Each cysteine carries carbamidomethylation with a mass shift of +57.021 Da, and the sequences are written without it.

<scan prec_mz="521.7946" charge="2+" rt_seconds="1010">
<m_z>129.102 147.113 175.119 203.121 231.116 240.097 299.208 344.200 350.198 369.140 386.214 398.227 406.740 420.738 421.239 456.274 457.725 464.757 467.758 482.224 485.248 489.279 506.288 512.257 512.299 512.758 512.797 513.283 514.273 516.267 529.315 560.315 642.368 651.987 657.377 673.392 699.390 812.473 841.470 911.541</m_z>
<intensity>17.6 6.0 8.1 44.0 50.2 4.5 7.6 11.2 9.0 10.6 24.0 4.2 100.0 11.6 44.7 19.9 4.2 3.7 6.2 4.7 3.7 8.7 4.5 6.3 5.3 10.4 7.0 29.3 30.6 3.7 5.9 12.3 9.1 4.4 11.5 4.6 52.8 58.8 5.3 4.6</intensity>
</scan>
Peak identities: y7^2 406.740; y7 812.473; y6 699.390; b2 231.116; a2 203.121; y4 514.273; parent-NH3^2 513.283; y3 386.214; y8^2 456.274; b6 657.377; b3 344.200; y5 642.368; y6^2 350.198; y1 175.119; internal LGK 299.208; b5 529.315; y8 911.541; y7-NH3^2 398.227
Plausible peptides: {"MVLGKQPNR": 0.99}
Modified residues: none | Share of listed intensity explained: 72% | Neutral mass: 1041.575 Da | Order taken from the database: P7-N8

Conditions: Sample details: run type: standard. Fragmentation: HCD. No biological sample was used; the peptides were synthesised.